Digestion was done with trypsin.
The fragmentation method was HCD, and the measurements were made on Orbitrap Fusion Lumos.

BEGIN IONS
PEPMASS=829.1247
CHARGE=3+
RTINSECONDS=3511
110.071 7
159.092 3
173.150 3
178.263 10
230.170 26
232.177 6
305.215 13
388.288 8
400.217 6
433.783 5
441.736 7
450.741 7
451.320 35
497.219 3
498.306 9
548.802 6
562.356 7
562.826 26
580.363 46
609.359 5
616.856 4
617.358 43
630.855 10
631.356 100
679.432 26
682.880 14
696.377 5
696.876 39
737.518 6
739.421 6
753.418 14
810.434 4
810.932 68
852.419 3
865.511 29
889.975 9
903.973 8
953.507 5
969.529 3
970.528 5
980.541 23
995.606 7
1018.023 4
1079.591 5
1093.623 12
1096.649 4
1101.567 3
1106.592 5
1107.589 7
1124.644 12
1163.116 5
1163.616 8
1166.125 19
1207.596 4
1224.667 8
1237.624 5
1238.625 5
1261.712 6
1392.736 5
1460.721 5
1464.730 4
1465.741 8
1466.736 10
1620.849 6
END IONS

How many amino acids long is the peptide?
It contains 12 residues.

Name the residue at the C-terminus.
Lysine, i.e. K.

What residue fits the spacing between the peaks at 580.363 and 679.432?
Here the gap is 99.069, a match for valine (V) with its residue mass of 99.068.

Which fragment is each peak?
110.071  imm(H)
159.092  imm(W)
305.215  cleaved tag
433.783  b2++
451.320  y1
497.219  int(HMID)
498.306  b3++
562.356  y2-H2O
562.826  b4++
580.363  y2
631.356  b5++
679.432  y3
696.876  b6++
737.518  b1
753.418  b7++
810.932  b8++
865.511  y4
903.973  b9++
953.507  b10++
980.541  y5
995.606  b3
1018.023  b11++
1093.623  y6
1096.649  a4
1124.644  b4
1224.667  y7
1261.712  b5
1392.736  b6
1620.849  b8

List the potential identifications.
{"(tmtpro)-K(tmtpro)EEEHMIDWVEK(tmtpro)": 0.99}

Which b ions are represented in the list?
b1, b2, b3, b4, b5, b6, b7, b8, b9, b10 and b11.

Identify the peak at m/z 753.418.
m/z 753.418 is b7++: the first 7 residues (KEEEHMI), charge 2+.